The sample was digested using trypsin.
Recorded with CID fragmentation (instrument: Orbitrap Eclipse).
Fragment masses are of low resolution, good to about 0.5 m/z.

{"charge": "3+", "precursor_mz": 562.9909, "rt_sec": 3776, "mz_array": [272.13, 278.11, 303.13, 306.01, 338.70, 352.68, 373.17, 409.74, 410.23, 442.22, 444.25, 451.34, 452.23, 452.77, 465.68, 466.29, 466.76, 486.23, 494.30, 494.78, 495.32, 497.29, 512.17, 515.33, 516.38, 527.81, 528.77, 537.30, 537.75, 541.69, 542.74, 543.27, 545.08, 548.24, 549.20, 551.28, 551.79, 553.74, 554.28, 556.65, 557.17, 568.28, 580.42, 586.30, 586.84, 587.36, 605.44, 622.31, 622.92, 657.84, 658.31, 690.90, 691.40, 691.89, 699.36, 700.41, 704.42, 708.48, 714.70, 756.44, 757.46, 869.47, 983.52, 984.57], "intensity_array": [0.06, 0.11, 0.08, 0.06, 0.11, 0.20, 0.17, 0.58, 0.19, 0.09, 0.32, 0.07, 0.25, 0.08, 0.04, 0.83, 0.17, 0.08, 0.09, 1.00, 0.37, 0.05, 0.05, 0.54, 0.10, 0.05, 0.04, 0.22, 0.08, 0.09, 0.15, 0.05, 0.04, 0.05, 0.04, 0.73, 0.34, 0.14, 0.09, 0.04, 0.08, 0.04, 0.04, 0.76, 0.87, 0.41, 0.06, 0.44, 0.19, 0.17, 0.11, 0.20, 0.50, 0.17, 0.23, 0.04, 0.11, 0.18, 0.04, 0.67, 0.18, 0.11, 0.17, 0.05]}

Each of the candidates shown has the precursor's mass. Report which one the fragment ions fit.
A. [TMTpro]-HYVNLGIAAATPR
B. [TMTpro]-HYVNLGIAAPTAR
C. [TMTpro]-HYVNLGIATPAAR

[TMTpro]-HYVNLGIAAATPR, labeled A.

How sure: 99%
Peaks accounted for:
* 272.13 = y2
* 303.13 = b2++
* 352.68 = b3++
* 373.17 = y3
* 409.74 = b4++
* 442.22 = b1
* 444.25 = y4
* 466.29 = b5++
* 494.78 = b6++
* 497.29 = y5-H2O
* 515.33 = y5
* 516.38 = y5 13C
* 541.69 = y11++
* 551.28 = b7++
* 568.28 = y6-H2O
* 586.30 = y6
* 586.84 = b8++
* 605.44 = b2
* 622.31 = b9++
* 657.84 = b10++
* 699.36 = y7
* 700.41 = y7 13C
* 704.42 = b3
* 708.48 = b11++
* 756.44 = y8
* 757.46 = y8 13C
* 869.47 = y9
* 983.52 = y10
* 984.57 = y10 13C